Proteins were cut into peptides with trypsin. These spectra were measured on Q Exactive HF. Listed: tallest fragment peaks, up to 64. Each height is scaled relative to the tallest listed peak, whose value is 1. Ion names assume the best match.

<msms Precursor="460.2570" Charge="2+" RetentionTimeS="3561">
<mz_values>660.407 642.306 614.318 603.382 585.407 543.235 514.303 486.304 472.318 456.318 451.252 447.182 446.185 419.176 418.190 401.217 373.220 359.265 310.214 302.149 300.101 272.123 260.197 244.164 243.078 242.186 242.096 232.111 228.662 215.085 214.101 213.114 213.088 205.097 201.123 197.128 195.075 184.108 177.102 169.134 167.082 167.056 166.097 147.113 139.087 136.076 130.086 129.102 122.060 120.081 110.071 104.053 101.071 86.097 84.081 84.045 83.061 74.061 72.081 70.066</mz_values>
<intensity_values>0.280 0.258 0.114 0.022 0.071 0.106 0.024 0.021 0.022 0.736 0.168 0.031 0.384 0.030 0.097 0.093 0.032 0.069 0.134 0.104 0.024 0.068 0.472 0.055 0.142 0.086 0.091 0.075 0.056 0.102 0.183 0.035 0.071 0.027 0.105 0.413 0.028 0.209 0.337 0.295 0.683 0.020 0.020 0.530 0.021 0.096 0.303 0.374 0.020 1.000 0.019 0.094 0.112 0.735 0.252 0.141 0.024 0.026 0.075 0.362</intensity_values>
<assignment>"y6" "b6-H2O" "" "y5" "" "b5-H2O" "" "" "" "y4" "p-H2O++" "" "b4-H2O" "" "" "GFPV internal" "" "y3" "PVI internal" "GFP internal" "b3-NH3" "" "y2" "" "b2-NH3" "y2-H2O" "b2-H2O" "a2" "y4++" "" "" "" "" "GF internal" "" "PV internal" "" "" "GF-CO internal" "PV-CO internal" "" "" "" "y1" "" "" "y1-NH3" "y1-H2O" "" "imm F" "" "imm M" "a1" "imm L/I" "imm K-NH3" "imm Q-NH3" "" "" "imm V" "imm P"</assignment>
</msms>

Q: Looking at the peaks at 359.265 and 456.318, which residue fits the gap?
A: The spacing comes out at 97.053. That corresponds to proline (P), residue mass 97.053.

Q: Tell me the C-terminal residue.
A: Lysine, written K.

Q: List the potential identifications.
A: QMGFPVIK
Confidence: very strong, 99%